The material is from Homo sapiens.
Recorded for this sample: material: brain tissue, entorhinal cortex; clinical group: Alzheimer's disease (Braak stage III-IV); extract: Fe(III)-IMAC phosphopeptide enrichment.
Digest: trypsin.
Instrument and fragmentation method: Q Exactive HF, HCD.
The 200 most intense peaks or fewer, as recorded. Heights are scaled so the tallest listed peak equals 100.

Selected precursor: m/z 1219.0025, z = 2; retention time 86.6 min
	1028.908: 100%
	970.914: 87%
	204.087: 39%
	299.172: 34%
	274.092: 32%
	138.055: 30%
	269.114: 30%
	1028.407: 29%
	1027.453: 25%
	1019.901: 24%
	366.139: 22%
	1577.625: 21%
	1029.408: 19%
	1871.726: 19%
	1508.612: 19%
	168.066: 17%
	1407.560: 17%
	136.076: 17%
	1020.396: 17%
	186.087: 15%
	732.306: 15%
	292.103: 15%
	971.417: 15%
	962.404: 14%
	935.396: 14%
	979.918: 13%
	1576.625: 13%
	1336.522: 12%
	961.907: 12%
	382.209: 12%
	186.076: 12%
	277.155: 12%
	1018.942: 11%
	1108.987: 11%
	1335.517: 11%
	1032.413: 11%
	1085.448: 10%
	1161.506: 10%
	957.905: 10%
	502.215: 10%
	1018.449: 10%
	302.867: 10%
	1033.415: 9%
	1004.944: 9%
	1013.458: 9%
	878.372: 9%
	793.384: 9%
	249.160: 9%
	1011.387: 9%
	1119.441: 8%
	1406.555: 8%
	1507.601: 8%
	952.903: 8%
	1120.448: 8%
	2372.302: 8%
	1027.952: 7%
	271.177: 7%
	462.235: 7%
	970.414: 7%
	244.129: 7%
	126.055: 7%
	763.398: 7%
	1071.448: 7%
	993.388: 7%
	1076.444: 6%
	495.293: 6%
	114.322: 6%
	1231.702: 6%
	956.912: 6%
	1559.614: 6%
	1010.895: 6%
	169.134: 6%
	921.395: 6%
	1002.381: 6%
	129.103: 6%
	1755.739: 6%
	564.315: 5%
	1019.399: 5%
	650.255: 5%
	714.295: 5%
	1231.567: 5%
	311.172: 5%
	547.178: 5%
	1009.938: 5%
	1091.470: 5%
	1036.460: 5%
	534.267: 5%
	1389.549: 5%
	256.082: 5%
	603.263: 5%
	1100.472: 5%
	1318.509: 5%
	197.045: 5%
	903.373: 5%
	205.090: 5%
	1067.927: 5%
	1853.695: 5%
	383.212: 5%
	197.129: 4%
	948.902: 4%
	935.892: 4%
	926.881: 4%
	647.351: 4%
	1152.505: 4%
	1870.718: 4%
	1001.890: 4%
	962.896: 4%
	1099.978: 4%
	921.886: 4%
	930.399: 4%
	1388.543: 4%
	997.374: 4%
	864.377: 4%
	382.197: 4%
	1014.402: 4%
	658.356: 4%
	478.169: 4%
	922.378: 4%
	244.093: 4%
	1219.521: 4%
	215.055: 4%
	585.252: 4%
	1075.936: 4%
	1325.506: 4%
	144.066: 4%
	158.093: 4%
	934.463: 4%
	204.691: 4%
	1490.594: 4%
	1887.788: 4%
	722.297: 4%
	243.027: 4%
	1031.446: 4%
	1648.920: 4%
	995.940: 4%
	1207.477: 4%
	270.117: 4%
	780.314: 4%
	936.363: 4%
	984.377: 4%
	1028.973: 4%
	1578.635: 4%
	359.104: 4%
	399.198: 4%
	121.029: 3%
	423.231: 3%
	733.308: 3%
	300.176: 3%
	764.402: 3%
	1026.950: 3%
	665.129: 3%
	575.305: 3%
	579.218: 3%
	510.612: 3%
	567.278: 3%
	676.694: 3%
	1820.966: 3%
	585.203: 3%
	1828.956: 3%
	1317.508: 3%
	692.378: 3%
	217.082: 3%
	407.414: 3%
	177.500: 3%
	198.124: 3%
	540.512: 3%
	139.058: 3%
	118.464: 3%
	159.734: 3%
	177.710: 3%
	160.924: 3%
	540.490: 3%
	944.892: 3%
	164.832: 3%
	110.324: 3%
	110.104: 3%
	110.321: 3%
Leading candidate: DKEETEGNESSEATS(ph)PVNAIYS
P(correct): 98%
Next best: none found
Modified residues: phosphorylation on S15
Error: +2.1 ppm
Backbone bonds with an ion: 14 of 21
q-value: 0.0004
From protein: Neurofascin (NFASC, O94856)
Protein positions: 1324-1345
Protein's organism: Homo sapiens
Neutral mass: 2435.990 Da
Cleavage: one end was not made by the enzyme
Order taken from the database: D1-K2, G7-N8, S11-E12, P16-V17, N18-A19, Y21-S22
Assigned peaks:
mz,ion
299.172,NAI internal
269.114,y2
1028.407,b19 2+
1019.901,b19-NH3 2+
1577.625,b15-H3PO4 iso1
136.076,imm Y
1020.396,b19-NH3 2+ iso1
732.306,b6
1576.625,b15-H3PO4
1336.522,b12 iso1
382.209,PVNA internal
1335.517,b12
1032.413,b9
1085.448,y10-NH3
502.215,b4
1033.415,b9 iso1
1119.441,b10
1406.555,b13
1507.601,b14
1120.448,b10 iso1
462.235,NAIY internal
244.129,b2
763.398,y7
1076.444,b20-NH3 2+
495.293,PVNAI internal
1019.399,b19-H2O 2+
714.295,b6-H2O
311.172,PVN internal
1389.549,b13-H2O iso1
603.263,b5
1318.509,b12-H2O iso1
903.373,b8
1853.695,b17-NH3
383.212,PVNA internal iso1
1870.718,b17
930.399,y8
1388.543,b13-H2O
382.197,y3
1014.402,b9-H2O
658.356,PVNAIY internal
478.169,S(ph)PVN internal
585.252,b5-H2O
1075.936,b20-H2O 2+
1031.446,y9
270.117,y2 iso1
984.377,b18-NH3 2+
1578.635,b15-H3PO4 iso2
733.308,b6 iso1
300.176,NAI internal iso1
764.402,y7 iso1
567.278,y5
1317.508,b12-H2O